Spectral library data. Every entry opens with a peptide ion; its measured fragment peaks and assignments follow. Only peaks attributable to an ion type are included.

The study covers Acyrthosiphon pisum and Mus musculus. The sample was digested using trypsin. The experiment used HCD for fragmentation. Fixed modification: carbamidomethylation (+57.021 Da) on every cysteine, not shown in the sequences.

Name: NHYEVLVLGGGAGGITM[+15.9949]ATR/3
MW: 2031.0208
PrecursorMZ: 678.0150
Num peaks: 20
110.071 60 H immonium
136.076 26 Y immonium
172.072 12 int(GGG)
175.119 34 y1
252.109 23 b2
415.173 13 b3
531.289 22 y5-CH4SO
544.215 32 b4
595.287 36 y5
643.284 69 b5
701.393 20 y7-CH4SO
756.367 100 b6
758.415 66 y8-CH4SO
765.391 16 y7
822.414 50 y8
855.436 69 b7
886.473 12 y10-CH4SO
943.497 18 y11-CH4SO
1000.517 52 y12-CH4SO
1064.516 22 y12
Confidence in the match: firm

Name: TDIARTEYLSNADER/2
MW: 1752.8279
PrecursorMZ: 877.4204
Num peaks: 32
112.087 4 R-NH3 immonium
158.092 6 y1-NH3
175.119 30 y1
217.082 10 b2
286.151 3 y2-H2O
287.135 5 y2-NH3
304.161 100 y2
330.166 7 b3
557.304 5 b5
604.268 3 y5
691.300 10 y6
760.376 3 y13-H2O^2
769.383 83 y13^2
787.395 11 b7
804.384 9 y7
868.415 12 prec-H2O^2
950.459 7 b8
967.447 18 y8
1035.546 6 a9
1063.542 7 b9
1096.491 10 y9
1150.573 5 b10
1179.527 3 y10-H2O
1197.538 24 y10
1264.616 5 b11
1307.656 5 a12
1335.651 3 b12
1336.611 6 y11-NH3
1406.654 9 y12-H2O
1407.650 11 y12-NH3
1450.680 69 b13
1579.726 6 b14
Confidence in the match: firm

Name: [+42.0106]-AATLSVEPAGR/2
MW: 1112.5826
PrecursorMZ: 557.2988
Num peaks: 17
112.087 7 R-NH3 immonium
158.092 11 y1-NH3
175.119 64 y1
185.092 21 b2
258.145 6 a3
268.129 46 b3-H2O
286.140 21 b3
381.213 10 b4-H2O
383.204 14 y4-NH3
400.230 48 y4
468.246 6 b5-H2O
511.263 6 y5-H2O
529.273 23 y5
628.341 26 y6
715.373 100 y7
828.458 34 y8
929.503 7 y9
Confidence in the match: firm

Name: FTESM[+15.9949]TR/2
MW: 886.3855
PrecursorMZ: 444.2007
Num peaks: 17
112.087 2 R-NH3 immonium
120.081 100 F immonium
158.092 2 y1-NH3
175.119 14 y1
221.129 17 a2
231.113 7 b2-H2O
249.123 5 b2
259.140 2 y2-NH3
276.167 3 y2
423.202 2 y3
446.236 16 y4-CH4SO
510.234 15 y4
575.278 44 y5-CH4SO
621.266 3 y5-H2O
639.276 18 y5
676.326 32 y6-CH4SO
740.324 13 y6
Confidence in the match: firm

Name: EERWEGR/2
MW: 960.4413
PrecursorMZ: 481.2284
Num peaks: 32
112.087 31 R-NH3 immonium
158.092 34 y1-NH3
159.092 27 W immonium
175.119 40 y1
215.114 15 y2-NH3
231.098 23 a2
232.140 100 y2
241.082 19 b2-H2O
343.172 10 y3-H2O
343.672 19 y5-NH3^2
352.185 43 y5^2
361.183 41 y3
397.183 11 b3-H2O
398.167 9 b3-NH3
407.702 10 y6-H2O^2
415.194 23 b3
416.707 67 y6^2
472.223 59 prec-H2O^2
472.716 30 prec-NH3^2
529.252 7 y4-H2O
530.235 9 y4-NH3
547.262 84 y4
573.278 9 a4
583.263 7 b4-H2O
601.273 13 b4
686.337 36 y5-NH3
702.320 33 a5
712.304 12 b5-H2O
730.315 36 b5
769.326 7 b6-H2O
787.336 18 b6
815.379 18 y6-NH3
Confidence in the match: firm